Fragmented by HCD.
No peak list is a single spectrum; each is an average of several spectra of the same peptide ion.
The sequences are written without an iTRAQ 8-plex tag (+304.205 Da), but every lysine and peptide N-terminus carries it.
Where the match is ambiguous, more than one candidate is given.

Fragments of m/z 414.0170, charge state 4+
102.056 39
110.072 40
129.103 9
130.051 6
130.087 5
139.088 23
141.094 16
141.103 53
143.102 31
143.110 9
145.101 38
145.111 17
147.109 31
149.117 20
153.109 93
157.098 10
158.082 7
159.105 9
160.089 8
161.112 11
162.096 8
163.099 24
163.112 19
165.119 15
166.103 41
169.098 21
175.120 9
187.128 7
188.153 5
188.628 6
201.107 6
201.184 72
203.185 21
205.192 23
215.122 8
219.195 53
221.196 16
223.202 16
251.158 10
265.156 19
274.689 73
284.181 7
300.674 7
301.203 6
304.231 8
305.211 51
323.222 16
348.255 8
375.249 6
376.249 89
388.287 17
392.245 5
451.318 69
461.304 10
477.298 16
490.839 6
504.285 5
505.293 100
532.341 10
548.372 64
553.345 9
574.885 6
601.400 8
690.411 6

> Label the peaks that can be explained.
y1 +K at 451.318, y2 +P at 548.372, y2^2+ at 274.689, y3^2+ +K at 490.839, y5^2+ +PA at 574.885, b1 +A at 376.249, b2 +E at 505.293, b5^2+ +PAK at 553.345, a1 at 348.255, a2 at 477.298, int. PAK at 601.400, E immonium at 102.056, intact tag at 305.211

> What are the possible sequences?
  AEPAKPK [99%]

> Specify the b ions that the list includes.
b1, b2 and b5.

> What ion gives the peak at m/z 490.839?
The signal at m/z 490.839 corresponds to y3^2+, namely the last 3 residues (KPK), charge 2+.

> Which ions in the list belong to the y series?
y1, y2, y3 and y5.